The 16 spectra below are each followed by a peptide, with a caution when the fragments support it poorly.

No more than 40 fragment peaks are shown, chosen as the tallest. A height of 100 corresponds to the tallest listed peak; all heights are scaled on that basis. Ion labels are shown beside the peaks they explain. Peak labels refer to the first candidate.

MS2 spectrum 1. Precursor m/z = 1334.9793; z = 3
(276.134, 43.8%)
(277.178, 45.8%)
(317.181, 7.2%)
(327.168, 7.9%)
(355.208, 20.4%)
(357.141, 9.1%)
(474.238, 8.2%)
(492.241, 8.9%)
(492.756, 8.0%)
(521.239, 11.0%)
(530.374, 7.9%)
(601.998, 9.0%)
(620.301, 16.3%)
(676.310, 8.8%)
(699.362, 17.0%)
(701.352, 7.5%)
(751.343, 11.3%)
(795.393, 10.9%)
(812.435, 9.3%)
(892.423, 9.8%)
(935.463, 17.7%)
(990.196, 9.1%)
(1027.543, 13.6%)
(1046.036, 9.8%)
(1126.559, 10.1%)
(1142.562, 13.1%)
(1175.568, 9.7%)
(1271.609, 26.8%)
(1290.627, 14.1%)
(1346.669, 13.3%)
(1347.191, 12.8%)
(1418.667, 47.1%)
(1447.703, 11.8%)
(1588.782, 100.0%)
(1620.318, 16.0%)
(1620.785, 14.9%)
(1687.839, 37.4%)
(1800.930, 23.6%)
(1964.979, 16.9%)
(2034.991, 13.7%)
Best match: unidentified
Observed mass: 4001.916 Da

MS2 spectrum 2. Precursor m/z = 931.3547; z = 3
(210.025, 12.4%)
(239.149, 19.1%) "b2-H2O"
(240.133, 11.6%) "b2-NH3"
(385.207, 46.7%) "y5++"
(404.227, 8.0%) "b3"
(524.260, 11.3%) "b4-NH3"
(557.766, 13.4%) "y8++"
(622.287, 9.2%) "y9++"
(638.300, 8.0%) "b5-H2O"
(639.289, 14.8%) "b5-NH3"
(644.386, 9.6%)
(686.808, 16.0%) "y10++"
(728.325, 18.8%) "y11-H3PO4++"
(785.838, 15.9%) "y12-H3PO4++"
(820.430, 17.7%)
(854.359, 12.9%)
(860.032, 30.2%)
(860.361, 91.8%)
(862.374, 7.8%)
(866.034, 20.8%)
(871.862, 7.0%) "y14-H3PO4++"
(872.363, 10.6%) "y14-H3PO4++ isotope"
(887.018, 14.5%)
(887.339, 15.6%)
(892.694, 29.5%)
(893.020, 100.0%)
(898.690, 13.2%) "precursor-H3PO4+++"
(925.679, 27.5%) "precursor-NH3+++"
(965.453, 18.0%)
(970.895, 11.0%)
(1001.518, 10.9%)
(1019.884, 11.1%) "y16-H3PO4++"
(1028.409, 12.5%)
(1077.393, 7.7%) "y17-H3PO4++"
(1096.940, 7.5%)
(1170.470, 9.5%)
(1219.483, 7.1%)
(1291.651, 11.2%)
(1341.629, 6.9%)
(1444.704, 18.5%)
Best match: QKFHDS[Phospho]EGDDT[Phospho]EETEDYRQFR (prob. 98%)
From protein: Bcl-2-associated transcription factor 1 (Bclaf1, Q8K019)
Position in protein: 390-410
Observed mass: 2791.042 Da

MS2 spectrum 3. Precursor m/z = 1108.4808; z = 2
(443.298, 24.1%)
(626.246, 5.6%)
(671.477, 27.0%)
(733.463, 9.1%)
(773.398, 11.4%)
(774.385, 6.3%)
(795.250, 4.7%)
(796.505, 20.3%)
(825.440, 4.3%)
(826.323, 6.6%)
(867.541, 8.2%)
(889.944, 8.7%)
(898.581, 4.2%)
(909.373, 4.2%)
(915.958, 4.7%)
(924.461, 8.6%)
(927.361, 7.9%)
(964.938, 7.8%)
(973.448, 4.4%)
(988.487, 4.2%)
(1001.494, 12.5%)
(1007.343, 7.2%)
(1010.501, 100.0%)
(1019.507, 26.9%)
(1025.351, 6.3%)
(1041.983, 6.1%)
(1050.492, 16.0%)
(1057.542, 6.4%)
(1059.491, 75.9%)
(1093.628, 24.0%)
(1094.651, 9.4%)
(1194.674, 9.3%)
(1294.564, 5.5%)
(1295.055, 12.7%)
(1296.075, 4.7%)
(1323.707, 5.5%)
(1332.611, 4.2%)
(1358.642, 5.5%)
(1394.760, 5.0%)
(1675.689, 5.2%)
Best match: no reliable match
Observed mass: 2214.947 Da

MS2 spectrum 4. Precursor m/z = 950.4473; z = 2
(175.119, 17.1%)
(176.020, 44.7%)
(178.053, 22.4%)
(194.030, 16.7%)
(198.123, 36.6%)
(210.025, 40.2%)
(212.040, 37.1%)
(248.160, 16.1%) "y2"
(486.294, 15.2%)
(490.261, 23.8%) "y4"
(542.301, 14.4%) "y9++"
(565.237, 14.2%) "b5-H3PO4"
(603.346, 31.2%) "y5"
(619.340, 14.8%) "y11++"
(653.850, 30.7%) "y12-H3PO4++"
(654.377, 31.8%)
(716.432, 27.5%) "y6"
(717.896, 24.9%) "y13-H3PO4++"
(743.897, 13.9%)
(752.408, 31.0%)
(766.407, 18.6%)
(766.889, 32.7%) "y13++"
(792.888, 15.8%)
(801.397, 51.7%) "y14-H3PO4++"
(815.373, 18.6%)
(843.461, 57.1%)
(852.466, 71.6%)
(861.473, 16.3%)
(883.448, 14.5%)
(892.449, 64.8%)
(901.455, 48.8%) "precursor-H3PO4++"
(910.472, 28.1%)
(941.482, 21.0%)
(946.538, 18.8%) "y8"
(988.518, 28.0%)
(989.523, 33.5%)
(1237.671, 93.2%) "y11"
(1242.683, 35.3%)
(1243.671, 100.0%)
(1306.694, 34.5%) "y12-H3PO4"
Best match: ISS[Phospho]KS[Phospho]PGHMVILNQTK (prob. 85%); else IS[Phospho]SKS[Phospho]PGHMVILNQTK (prob. 15%)
The site of the modification is ambiguous.
From protein: SAFB-like transcription modulator (Sltm, Q8CH25)
Position in protein: 548-563
Observed mass: 1898.880 Da

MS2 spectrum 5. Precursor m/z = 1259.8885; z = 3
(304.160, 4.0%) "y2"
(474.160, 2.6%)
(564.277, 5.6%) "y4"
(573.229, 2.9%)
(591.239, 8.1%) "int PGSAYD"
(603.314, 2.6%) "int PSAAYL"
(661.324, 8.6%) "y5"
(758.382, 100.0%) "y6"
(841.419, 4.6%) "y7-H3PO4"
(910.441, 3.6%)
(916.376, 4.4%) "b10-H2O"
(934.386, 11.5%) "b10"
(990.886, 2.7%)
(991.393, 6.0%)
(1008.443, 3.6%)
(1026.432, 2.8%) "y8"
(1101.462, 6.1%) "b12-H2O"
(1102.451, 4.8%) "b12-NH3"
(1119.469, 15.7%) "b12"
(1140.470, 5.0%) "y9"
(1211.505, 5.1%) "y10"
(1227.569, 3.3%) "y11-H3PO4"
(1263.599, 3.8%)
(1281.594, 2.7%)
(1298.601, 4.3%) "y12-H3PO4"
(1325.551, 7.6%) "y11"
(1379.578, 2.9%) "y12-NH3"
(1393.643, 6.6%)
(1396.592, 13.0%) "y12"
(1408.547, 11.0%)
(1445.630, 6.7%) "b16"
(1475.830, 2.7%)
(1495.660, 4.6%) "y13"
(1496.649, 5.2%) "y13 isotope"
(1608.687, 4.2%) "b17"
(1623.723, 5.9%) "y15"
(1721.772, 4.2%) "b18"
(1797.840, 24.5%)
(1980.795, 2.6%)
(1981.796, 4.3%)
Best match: GQPGSAYDGTGQPSAAYLSMSQGAVANANST[Phospho]PPPYER (prob. 90%); else GQPGSAYDGTGQPSAAYLSMSQGAVANANS[Phospho]TPPPYER (prob. 10%)
The site of the modification is ambiguous.
From protein: RNA-binding protein 14 (Rbm14, Q8C2Q3)
Position in protein: 542-578
Observed mass: 3776.644 Da

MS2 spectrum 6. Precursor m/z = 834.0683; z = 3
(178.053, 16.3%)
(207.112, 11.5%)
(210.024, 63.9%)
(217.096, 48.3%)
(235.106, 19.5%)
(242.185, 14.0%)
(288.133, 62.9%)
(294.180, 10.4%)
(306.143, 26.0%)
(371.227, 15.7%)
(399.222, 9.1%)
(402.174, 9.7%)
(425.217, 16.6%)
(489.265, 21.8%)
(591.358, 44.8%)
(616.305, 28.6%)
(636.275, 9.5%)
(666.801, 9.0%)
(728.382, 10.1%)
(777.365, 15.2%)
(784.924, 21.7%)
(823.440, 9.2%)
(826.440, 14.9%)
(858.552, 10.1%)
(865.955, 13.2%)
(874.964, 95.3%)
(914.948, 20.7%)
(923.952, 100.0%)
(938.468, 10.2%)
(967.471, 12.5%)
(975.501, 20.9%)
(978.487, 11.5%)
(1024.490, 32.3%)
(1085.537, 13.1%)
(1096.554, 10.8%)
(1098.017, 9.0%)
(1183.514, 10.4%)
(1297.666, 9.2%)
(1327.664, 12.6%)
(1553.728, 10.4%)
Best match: unassigned
Observed mass: 2499.183 Da

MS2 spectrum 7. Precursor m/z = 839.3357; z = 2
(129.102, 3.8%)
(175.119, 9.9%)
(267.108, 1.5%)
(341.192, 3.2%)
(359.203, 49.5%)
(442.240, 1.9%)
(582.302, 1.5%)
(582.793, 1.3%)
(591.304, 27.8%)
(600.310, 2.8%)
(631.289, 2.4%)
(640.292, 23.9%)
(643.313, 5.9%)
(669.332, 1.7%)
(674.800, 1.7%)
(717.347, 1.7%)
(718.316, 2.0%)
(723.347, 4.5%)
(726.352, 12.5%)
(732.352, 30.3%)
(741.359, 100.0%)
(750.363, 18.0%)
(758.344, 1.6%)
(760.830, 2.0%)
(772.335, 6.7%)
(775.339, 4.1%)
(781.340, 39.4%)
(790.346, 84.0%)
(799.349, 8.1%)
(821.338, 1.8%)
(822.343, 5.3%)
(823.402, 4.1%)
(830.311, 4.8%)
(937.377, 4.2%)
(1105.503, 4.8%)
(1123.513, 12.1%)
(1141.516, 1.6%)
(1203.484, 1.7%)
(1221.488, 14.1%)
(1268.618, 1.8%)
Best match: no reliable match
Observed mass: 1676.657 Da

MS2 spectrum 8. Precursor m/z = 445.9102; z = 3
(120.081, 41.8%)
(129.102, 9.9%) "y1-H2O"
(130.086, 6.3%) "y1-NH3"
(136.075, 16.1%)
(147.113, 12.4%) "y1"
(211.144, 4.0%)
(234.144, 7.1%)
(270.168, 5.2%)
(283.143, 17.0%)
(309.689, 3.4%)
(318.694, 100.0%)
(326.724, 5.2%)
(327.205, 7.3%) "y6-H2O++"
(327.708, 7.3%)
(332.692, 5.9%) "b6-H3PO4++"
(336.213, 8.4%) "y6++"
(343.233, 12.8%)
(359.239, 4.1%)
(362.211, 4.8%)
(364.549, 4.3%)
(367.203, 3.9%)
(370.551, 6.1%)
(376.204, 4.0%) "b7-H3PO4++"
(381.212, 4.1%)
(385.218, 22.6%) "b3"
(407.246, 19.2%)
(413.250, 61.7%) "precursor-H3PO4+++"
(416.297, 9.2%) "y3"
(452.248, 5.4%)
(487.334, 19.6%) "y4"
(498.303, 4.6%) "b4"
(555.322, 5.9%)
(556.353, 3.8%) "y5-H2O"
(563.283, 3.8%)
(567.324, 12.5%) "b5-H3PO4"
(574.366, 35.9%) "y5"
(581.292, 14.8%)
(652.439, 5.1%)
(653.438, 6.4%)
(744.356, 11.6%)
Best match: RIDIS[Phospho]PSALRK (prob. 98%)
From protein: Bcl-2-associated transcription factor 1 (Bclaf1, Q8K019)
Position in protein: 652-662
Observed mass: 1334.709 Da

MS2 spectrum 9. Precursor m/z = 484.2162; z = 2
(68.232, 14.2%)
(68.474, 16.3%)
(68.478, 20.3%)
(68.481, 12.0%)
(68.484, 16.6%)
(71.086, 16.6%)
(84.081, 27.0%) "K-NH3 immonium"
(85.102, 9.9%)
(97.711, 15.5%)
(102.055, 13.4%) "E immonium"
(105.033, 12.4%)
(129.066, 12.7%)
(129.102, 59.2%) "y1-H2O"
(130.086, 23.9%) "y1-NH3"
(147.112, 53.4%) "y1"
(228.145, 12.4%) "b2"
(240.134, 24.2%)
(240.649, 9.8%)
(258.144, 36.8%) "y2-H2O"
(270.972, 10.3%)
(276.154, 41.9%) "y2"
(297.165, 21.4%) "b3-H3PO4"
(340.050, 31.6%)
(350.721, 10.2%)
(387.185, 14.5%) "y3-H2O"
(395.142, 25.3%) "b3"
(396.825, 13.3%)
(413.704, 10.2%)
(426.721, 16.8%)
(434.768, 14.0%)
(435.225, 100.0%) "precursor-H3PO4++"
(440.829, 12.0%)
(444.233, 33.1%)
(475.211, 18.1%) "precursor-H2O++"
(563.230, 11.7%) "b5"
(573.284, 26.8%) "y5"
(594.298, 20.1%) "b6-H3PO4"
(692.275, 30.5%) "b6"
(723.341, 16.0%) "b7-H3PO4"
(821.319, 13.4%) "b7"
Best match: ARS[Phospho]PAEEK (prob. 99%)
From protein: Serine/threonine-protein kinase PRP4 homolog (Prp4k, Q61136)
Position in protein: 256-263
Observed mass: 966.418 Da

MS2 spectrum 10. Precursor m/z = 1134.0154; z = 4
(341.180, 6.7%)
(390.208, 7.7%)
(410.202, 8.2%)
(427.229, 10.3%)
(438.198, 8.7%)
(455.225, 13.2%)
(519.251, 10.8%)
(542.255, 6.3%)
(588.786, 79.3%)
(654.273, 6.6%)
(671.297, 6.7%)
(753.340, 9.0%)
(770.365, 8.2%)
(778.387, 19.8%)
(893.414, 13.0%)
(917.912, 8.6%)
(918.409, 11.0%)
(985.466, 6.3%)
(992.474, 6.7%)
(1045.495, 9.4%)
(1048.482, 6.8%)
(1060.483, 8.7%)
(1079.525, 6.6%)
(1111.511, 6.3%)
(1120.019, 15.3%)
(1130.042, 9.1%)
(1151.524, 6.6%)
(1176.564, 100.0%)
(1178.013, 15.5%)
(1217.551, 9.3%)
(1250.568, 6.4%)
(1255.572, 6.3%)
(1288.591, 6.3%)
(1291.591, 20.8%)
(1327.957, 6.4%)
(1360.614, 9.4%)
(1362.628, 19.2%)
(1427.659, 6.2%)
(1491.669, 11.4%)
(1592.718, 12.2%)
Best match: unknown
Observed mass: 4532.032 Da

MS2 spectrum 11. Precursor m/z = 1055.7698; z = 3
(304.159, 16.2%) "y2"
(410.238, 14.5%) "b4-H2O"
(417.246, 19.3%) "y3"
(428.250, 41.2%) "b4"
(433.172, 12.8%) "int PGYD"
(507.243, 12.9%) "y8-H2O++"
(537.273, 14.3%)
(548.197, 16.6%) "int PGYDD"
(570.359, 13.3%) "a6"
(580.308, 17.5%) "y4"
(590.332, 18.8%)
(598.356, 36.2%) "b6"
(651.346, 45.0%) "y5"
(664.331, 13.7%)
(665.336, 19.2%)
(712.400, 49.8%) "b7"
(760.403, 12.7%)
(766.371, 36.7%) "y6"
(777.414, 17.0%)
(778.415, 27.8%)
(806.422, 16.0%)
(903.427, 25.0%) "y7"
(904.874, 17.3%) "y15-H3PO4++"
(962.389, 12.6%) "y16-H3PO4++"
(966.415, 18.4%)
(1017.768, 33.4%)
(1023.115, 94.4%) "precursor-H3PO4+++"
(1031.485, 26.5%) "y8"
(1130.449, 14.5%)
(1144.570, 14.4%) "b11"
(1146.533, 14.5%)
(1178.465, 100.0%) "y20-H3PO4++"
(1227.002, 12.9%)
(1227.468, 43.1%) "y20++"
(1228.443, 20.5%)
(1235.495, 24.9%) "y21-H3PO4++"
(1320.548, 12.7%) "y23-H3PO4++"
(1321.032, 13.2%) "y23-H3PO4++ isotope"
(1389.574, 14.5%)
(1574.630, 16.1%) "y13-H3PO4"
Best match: GLKEGINPGYDDYADS[Phospho]DEDQHDAYLER (prob. 99%)
From protein: FACT complex subunit SSRP1 (Ssrp1, Q08943)
Position in protein: 429-455
Observed mass: 3164.288 Da

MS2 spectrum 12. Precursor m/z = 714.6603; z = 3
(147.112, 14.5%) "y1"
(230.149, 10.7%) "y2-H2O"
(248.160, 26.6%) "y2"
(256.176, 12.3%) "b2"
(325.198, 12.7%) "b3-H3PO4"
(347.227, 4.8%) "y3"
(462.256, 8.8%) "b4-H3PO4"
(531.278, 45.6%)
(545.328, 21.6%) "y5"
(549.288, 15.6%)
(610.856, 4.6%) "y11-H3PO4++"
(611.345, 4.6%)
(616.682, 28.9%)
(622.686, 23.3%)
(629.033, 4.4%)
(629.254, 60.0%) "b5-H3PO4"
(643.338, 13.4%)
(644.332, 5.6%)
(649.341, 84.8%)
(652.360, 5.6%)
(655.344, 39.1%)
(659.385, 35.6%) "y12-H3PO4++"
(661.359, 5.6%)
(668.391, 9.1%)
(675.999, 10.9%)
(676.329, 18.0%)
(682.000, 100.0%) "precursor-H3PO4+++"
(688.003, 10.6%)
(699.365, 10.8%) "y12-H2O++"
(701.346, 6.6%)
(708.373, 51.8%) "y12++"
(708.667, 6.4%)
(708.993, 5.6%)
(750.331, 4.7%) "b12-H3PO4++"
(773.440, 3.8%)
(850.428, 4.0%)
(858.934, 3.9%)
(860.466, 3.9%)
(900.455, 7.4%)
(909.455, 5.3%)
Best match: RVS[Phospho]HS[Phospho]PPPKQRS[Phospho]PTVTK (prob. 99%)
From protein: Serine/arginine repetitive matrix protein 1 (Srrm1, Q52KI8)
Position in protein: 653-669
Observed mass: 2140.959 Da

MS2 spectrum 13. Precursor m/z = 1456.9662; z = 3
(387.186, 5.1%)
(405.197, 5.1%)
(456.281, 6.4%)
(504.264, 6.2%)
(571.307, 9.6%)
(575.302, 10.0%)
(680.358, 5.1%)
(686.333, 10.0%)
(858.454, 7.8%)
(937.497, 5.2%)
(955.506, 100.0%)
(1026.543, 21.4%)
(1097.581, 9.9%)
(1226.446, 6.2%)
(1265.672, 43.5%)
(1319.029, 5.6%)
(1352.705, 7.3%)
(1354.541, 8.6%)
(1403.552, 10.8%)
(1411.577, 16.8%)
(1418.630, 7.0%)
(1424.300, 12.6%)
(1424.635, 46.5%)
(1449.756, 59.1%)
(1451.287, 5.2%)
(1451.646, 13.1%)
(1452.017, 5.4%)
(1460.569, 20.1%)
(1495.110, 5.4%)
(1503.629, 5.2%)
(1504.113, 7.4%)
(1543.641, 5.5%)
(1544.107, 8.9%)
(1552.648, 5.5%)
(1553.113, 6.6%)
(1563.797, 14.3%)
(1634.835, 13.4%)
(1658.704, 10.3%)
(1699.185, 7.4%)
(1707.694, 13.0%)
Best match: no confident match
Observed mass: 4367.877 Da

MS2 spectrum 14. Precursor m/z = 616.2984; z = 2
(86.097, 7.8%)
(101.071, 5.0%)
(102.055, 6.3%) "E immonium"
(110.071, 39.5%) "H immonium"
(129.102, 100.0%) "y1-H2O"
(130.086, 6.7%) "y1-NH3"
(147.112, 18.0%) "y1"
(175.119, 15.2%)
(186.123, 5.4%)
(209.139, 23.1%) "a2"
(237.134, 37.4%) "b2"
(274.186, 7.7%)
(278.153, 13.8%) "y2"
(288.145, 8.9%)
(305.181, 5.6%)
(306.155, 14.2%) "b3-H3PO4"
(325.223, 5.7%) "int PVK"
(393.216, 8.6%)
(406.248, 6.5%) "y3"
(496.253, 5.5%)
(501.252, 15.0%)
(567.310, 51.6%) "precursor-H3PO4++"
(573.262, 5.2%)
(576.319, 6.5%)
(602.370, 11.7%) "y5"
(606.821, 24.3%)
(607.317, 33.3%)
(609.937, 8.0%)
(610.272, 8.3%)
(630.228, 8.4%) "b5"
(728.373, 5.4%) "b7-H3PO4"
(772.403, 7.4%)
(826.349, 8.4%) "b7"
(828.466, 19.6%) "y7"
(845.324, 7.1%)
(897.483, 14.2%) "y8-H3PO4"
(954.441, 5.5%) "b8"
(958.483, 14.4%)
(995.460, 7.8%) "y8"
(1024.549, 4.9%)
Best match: HVS[Phospho]PEPVKMK (prob. 99%)
From protein: Proliferation marker protein Ki-67 (Mki67, E9PVX6)
Position in protein: 2978-2987
Observed mass: 1230.582 Da

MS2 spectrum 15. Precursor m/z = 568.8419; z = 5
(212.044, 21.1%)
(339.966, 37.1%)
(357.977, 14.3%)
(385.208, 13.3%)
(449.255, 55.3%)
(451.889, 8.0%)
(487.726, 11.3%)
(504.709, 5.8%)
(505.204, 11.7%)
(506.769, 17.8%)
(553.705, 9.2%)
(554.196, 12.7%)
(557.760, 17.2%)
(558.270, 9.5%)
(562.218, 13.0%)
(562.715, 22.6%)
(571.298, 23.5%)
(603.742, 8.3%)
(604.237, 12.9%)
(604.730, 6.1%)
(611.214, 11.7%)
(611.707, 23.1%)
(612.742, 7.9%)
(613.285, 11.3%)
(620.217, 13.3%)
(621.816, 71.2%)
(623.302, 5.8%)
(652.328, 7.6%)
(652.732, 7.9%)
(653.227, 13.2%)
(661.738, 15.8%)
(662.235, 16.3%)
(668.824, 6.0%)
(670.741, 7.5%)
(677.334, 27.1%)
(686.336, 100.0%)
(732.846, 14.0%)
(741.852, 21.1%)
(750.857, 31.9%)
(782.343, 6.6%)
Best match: no confident match
Observed mass: 2839.173 Da

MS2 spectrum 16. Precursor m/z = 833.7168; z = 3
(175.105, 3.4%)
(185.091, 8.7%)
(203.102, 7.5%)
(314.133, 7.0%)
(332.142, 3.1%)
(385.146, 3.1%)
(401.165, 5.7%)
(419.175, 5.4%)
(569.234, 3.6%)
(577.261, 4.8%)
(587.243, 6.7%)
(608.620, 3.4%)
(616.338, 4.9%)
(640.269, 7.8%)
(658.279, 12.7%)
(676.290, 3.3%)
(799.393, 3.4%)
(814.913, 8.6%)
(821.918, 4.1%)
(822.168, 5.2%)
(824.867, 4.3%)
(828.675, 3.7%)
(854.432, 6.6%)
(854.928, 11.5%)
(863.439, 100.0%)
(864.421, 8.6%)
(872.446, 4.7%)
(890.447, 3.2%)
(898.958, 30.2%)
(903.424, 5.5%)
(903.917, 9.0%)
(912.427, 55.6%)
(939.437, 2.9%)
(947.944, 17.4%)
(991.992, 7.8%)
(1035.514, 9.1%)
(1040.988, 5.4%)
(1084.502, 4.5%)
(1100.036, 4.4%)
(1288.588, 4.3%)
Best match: unknown
Observed mass: 2498.129 Da

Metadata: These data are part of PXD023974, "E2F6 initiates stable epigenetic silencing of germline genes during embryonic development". Organism: Mus musculus. Mass spectrometer: Q Exactive Plus.